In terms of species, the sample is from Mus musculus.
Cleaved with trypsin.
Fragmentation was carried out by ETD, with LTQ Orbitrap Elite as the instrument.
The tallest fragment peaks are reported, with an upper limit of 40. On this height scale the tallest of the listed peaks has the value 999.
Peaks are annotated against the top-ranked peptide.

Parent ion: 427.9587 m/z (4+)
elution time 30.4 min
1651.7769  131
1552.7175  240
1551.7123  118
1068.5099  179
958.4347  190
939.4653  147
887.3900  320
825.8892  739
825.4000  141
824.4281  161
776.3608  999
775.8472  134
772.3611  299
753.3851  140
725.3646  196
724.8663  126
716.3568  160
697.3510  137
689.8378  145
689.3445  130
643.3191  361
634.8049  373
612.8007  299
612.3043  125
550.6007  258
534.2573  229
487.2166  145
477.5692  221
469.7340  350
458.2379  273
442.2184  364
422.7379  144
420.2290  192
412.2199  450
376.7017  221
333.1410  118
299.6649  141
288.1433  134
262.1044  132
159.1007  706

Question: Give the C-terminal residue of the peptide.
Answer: Arginine (R)

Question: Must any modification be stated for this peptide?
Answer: Nope.

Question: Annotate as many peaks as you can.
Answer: 458.2379 y4, 159.1007 z1 +R, 288.1433 z2 +E, 442.2184 z4 +GP, 299.6649 z5++ +R, 376.7017 z7++ +GP, 412.2199 z8++ +A, 469.7340 z9++ +D, 534.2573 z10++ +E, 612.3043 z11++ +R, 689.3445 z13++ +GP, 724.8663 z14++ +A, 262.1044 c2 +ED, 333.1410 c3 +A, 487.2166 c5 +GP, 643.3191 c6 +R, 772.3611 c7 +E, 887.3900 c8 +D, 958.4347 c9 +A, 634.8049 c12++ +GPR, 1551.7123 c15 +GPE, 776.3608 c15++, 939.4653 z9+H, 1068.5099 z10+H, 725.3646 z14++ isotope

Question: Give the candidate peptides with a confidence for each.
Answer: EDAGPREDAGPRGPER 0.99

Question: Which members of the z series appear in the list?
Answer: z1, z2, z4, z5, z7, z8, z9, z10, z11, z13 and z14.

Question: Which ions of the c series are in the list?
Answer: c2, c3, c5, c6, c7, c8, c9, c12 and c15.

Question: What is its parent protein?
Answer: LEM domain-containing protein 2 (Lemd2, Q6DVA0), residues 52 to 67.

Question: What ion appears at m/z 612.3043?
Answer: The peak at m/z 612.3043 belongs to z11++, i.e. the last 11 residues (REDAGPRGPER), charge 2+.